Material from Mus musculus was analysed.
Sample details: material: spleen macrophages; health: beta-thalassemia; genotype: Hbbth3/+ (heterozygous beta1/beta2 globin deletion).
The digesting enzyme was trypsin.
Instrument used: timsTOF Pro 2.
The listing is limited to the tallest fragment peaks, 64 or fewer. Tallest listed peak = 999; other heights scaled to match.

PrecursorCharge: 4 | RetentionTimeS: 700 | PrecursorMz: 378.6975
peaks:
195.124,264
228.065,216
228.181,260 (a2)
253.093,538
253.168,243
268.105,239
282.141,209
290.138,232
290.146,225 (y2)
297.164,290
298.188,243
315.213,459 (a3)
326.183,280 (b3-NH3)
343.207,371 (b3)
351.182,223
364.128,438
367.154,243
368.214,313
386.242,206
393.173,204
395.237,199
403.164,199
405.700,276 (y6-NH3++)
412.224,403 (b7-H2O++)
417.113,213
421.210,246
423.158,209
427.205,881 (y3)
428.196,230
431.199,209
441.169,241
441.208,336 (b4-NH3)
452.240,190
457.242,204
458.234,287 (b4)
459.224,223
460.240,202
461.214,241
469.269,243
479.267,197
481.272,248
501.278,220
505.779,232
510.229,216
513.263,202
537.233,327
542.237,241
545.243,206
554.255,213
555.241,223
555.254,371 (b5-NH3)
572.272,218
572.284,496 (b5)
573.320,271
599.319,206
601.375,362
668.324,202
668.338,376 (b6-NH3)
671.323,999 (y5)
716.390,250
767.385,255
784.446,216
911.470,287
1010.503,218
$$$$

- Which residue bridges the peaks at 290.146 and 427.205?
  The spacing of 137.059 matches histidine (H), whose residue mass is 137.059.

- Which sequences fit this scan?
  1) RVSDNLRPFHDR | 0.99

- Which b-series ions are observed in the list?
  b3, b4 and b5.

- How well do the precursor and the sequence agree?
  Since the calculated m/z is 378.7011, the error works out to -9.5 ppm.

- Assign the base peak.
  The ion at m/z 671.323 is y5, corresponding to the last 5 residues (PFHDR), charge 1+.